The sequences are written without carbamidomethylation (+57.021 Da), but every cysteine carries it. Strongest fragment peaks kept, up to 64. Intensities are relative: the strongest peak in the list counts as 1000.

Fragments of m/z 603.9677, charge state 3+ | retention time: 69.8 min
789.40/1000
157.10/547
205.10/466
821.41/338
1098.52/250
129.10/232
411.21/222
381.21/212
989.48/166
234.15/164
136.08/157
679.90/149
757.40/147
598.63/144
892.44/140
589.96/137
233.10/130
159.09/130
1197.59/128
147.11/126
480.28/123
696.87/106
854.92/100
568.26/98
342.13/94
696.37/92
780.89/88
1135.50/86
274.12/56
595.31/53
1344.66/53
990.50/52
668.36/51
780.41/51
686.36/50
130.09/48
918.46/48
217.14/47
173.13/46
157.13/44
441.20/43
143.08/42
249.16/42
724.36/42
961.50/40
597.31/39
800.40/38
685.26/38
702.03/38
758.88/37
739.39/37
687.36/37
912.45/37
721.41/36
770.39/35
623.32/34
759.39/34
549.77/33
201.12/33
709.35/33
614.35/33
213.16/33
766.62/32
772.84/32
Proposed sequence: TMWERLTAPEDVFSK [99%]
Modified residues: none; Monoisotopic mass: 1808.8767 Da; Precursor error: +2.5 ppm; Share of listed intensity explained: 58%; Bonds covered: 11 of 14; Protein: Nuclear pore complex protein Nup205 (NUP205, Q92621); Measured neutral mass: 1808.881 Da
Matched peaks:
147.11 → y1 +K
234.15 → y2 +S
381.21 → y3 +F
480.28 → y4 +V
595.31 → y5 +D
724.36 → y6 +E
821.41 → y7 +P
411.21 → y7^2+
892.44 → y8 +A
696.37 → y12^2+
789.40 → y13^2+ +W
854.92 → y14^2+ +M
233.10 → b2 +TM
918.46 → b7
989.48 → b8 +A
129.10 → y1-H2O
130.09 → y1-NH3
687.36 → y12-H2O^2+
780.89 → y13-NH3^2+
205.10 → a2
342.13 → int(PED)
441.20 → int(PEDV)
159.09 → W immonium
696.87 → y12^2+ 13C

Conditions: Taxon: Homo sapiens. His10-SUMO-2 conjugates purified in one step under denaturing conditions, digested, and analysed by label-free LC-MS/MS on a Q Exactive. The sample: strain: U2OS; treatment: untreated; time: 0 h; extract: His10-SUMO-2 conjugate purification (denaturing). Peptides were generated by digestion with trypsin. MS2 fragmentation method: HCD.